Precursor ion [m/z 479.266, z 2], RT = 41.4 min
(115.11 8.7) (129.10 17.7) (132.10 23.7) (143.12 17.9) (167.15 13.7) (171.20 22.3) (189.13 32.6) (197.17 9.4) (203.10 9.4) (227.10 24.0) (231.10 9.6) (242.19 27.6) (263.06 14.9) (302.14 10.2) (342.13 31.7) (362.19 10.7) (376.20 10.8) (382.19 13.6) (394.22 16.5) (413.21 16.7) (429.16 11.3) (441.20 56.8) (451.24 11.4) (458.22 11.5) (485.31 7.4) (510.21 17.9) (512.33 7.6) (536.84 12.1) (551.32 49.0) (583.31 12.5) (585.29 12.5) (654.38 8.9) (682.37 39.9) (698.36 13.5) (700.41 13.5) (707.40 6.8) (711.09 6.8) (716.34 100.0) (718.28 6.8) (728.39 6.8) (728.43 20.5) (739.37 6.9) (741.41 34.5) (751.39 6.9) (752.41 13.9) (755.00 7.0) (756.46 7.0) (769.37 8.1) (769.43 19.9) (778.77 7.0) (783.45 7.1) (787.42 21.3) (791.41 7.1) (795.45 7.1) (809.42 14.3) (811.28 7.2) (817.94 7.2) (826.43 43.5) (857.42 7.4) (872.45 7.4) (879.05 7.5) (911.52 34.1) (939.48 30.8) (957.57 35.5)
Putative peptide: KIPEDVSGL 98%
Mods: none
Source protein: Leucine-rich repeat protein SHOC-2 (SHOC2, Q9UQ13)
Precursor neutral mass: 956.517 Da
Order not shown by the fragments: K1-I2, P3-D5
Peak assignments:
ion	m/z
y1	132.10
y2	189.13
y7	716.34
b2	242.19
b5	583.31
b6	682.37
b7	769.43
b8	826.43
y7-H2O	698.36
b4-NH3	451.24
b7-H2O	751.39
b7-NH3	752.41
b7-H2O²⁺	376.20
b8-NH3	809.42
a6	654.38
a7	741.41
PED internal	342.13
PEDV internal	441.20

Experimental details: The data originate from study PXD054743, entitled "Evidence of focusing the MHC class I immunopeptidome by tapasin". Sample source (organism): Homo sapiens. The sample: strain: LCL 721.220; material: B-lymphoblast cell line; genotype: HLA-B*44:05 W147A mutant with tapasin; extract: MHC class I immunoaffinity purified peptides, acid eluted; fraction: 4. The spectra come from peptides that were not subjected to protease digestion. Mass spectrometer used: TripleTOF 5600.